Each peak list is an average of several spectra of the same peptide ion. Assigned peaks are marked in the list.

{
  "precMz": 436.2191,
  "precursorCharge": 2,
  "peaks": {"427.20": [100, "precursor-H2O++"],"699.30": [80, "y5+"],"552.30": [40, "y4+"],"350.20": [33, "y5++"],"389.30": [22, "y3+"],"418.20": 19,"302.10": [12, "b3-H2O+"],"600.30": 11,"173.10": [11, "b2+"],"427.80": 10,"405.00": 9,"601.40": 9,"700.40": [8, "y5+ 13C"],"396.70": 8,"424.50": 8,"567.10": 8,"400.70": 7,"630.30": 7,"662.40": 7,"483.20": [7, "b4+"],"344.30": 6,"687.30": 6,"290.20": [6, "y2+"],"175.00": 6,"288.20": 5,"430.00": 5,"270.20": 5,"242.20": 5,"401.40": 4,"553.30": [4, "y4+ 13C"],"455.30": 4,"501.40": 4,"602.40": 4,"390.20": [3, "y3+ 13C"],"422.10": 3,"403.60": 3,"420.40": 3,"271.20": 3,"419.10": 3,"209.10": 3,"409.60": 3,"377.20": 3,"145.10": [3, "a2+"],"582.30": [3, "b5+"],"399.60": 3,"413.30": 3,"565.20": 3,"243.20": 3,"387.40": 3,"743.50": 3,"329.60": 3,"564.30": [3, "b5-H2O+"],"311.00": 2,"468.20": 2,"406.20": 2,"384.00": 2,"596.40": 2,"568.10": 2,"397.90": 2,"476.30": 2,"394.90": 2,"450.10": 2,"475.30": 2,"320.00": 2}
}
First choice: ATFYVDR, probability 99%
Molecular formula: C40H58N10O12
Calculated mass: 870.4236 Da
Protein's organism: Schizosaccharomyces pombe
Order not fixed by the main ion series: A1-T2, D6-R7

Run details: Biological source: Schizosaccharomyces pombe. The fragments were produced by CID. Expect fragment mass errors of up to 0.5 m/z.